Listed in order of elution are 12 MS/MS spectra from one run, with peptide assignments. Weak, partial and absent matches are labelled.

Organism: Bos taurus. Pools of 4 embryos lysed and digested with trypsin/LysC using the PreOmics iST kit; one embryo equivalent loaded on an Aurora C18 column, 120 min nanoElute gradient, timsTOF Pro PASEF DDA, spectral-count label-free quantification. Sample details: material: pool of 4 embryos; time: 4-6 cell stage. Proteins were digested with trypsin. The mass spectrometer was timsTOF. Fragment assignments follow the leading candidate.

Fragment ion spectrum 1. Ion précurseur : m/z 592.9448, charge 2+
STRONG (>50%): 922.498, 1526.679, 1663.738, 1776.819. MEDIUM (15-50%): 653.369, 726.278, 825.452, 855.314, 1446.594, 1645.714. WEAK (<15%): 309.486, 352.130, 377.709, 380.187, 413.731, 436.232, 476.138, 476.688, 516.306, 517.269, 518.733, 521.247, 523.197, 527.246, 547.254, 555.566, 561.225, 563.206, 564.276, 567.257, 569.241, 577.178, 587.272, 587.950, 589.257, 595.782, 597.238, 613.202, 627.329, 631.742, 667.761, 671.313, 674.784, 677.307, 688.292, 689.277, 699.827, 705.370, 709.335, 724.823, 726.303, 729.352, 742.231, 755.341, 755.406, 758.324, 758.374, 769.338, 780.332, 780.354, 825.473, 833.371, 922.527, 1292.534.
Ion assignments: none
Assignment: unknown

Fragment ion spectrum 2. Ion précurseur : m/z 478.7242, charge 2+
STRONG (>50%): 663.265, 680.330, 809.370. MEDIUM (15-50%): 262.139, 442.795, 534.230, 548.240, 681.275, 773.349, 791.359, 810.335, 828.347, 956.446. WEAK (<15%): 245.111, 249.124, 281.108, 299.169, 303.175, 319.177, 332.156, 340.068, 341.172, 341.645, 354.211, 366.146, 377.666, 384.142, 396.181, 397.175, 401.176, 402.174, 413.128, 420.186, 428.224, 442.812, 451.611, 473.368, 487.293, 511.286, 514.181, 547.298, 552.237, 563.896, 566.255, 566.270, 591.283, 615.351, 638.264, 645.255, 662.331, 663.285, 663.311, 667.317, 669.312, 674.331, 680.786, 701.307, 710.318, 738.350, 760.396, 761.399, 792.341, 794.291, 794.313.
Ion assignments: 262.139 [y(2) +DK] | 680.330 [y(5) +DRF] | 809.370 [y(6) +E] | 548.240 [b(4)] | 810.335 [b(6) +FD] | 245.111 [y(2)-NH3] | 547.298 [y(4)-H2O] | 663.311 [y(5)-NH3] | 332.156 [y(5)-NH3^2+] | 791.359 [y(6)-H2O] | 792.341 [y(6)-NH3] | 396.181 [y(6)-H2O^2+] | 249.124 [a(2)] | 401.176 [internal EDR]
Assignment: FEDRFDK
How sure: 80%
Other contenders: none

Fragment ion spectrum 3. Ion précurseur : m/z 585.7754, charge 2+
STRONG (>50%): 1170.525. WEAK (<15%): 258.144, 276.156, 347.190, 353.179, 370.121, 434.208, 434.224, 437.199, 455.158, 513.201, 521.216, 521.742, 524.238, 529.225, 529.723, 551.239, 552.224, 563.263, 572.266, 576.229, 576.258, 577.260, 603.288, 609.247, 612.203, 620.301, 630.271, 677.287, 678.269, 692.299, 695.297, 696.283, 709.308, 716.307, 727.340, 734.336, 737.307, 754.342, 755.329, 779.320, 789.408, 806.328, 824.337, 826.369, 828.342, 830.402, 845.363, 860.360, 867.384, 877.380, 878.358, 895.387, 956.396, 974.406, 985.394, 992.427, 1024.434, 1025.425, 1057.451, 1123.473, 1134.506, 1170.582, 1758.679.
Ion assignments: 276.156 [y(2) +EK] | 347.190 [y(3) +A] | 434.224 [y(4) +S] | 828.342 [y(7) +C[Carbamidomethyl]SF] | 1057.451 [y(9) +QT] | 529.225 [y(9)^2+] | 824.337 [b(7)] | 895.387 [b(8) +A] | 1024.434 [b(9) +E] | 258.144 [y(2)-H2O] | 806.328 [b(7)-H2O] | 877.380 [b(8)-H2O] | 878.358 [b(8)-NH3] | 577.260 [precursor-NH3^2+]
Assignment: LQTC[Carbamidomethyl]SFSAEK
How sure: 75%
Other contenders: none

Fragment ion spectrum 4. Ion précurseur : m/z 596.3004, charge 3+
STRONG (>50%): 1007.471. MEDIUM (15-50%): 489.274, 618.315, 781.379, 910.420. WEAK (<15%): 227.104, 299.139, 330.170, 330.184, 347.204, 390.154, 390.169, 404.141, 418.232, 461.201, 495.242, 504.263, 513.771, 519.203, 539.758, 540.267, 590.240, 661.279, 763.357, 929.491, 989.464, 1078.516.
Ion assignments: none
Assignment: no reliable match
A peptide near this m/z would explain some peaks: LAPEYEAAATR [z=2] - 347.204 [y(3)] | 489.274 [y(5)] | 781.379 [y(7)] | 910.420 [y(8)] | 1078.516 [y(10)]

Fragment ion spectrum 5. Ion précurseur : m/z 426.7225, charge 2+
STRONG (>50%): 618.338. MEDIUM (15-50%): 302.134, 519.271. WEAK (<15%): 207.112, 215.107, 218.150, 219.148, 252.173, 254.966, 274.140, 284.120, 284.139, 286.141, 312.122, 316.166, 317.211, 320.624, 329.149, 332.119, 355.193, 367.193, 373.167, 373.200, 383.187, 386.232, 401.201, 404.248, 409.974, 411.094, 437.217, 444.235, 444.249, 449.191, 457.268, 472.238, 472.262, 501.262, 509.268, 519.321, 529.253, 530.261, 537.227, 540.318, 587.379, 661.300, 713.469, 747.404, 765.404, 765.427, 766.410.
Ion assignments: none
Assignment: no reliable match

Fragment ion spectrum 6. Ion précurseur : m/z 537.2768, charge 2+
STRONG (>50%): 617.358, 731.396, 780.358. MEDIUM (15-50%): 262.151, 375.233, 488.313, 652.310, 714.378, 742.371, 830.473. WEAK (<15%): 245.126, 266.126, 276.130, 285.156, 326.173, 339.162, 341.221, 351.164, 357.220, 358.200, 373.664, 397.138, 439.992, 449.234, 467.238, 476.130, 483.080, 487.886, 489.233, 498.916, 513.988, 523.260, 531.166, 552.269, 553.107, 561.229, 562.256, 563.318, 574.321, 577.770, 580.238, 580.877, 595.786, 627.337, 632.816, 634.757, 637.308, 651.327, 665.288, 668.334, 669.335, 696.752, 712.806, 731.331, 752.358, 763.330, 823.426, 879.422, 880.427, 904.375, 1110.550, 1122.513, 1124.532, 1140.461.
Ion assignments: none
Assignment: unknown

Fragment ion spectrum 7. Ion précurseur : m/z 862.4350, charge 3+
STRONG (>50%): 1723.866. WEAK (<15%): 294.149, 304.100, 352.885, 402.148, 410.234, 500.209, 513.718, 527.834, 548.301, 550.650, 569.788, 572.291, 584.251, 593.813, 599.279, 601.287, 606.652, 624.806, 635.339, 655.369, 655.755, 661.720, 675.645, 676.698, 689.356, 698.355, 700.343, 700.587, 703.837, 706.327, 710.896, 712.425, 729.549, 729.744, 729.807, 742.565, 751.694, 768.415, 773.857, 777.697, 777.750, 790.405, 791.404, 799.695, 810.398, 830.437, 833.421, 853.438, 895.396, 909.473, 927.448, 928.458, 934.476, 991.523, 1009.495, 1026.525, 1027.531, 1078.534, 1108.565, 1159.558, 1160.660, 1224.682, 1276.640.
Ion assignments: none
Assignment: none found

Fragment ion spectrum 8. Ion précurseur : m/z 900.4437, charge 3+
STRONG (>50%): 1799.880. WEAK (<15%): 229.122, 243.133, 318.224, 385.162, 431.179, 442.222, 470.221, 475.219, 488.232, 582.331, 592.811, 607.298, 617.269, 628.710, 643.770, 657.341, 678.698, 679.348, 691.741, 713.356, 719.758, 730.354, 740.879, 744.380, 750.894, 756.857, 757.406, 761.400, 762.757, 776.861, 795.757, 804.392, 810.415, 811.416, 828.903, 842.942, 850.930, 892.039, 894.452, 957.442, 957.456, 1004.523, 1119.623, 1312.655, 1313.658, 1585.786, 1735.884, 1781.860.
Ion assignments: none
Assignment: none found

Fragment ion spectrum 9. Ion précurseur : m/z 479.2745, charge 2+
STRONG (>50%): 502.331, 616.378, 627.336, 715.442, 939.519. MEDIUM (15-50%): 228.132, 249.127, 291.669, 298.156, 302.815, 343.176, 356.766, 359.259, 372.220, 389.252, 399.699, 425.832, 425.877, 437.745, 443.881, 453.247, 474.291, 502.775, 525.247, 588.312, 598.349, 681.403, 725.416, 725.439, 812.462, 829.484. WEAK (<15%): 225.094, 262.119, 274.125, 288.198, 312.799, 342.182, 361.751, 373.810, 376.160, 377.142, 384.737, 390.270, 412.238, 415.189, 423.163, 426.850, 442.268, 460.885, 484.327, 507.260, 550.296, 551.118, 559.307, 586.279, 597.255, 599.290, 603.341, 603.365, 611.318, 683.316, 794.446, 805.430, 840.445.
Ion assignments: none
Assignment: no confident match

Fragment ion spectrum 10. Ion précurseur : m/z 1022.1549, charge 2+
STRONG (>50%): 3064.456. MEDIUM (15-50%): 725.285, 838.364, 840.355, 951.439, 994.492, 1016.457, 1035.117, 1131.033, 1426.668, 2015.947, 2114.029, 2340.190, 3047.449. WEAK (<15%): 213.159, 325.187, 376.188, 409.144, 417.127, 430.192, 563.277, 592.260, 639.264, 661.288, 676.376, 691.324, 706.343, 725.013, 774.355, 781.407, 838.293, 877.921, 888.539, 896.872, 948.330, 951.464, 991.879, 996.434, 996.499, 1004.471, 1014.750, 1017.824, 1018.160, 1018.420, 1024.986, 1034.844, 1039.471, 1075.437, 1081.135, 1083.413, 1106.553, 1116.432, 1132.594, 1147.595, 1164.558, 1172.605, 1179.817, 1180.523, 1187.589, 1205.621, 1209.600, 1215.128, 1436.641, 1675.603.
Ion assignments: none
Assignment: unassigned

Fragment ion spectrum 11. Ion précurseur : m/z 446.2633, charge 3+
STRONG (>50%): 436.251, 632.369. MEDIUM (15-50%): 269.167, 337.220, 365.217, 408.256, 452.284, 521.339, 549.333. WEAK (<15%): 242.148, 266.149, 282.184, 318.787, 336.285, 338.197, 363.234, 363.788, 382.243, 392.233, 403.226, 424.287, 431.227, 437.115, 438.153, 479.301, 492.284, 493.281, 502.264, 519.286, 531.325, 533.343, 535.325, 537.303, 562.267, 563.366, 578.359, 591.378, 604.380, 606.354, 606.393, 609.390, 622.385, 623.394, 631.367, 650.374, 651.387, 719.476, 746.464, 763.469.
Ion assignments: 519.286 [y(5)] | 632.369 [y(6) +I] | 549.333 [b(4)] | 606.354 [b(5) +G] | 531.325 [b(4)-H2O] | 521.339 [a(4)] | 578.359 [a(5)]
Assignment: RRHVGVISVEGK
How sure: 30%
Other contenders: none

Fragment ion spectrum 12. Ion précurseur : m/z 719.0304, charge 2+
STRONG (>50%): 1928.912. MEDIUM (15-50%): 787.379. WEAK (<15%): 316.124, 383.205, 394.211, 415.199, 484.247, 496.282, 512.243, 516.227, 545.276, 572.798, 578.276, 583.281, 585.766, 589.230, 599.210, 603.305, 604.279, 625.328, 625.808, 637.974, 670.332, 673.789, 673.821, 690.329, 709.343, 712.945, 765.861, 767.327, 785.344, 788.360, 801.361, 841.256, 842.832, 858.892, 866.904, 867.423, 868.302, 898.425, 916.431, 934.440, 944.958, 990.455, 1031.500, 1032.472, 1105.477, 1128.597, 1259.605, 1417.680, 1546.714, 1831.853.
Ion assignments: none
Assignment: not identified